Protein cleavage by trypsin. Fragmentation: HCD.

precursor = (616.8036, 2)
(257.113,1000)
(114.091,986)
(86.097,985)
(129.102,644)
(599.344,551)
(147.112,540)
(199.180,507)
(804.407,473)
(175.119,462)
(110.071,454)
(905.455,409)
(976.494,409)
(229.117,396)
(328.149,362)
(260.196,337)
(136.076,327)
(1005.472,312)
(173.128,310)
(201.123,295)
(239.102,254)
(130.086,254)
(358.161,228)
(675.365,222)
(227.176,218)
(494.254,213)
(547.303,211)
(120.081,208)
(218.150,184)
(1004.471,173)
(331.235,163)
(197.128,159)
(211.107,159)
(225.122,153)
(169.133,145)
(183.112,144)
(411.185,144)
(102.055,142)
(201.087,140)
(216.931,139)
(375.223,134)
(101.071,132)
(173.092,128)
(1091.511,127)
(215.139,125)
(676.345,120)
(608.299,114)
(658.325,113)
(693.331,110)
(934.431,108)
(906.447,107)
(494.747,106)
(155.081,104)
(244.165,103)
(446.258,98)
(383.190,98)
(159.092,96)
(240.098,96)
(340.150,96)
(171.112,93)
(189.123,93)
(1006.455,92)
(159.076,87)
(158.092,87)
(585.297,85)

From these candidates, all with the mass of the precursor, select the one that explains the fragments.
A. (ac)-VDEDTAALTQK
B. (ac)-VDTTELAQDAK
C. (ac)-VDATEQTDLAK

Answer: C

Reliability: strong, 85%
Interpreted peaks: b2 257.113; a1 114.091; immonium L/I 86.097; y1-H2O 129.102; y1 147.112; y7 804.407; y8 905.455; y9 976.494; a2 229.117; b3 328.149; y2-NH3 201.123; b2-H2O 239.102; y1-NH3 130.086; y6 675.365; y5 547.303; y2 218.150; y3 331.235; b4-H2O 411.185; immonium E 102.055; immonium Q 101.071; internal AT 173.092; y10 1091.511; internal AT-H2O 155.081; y4 446.258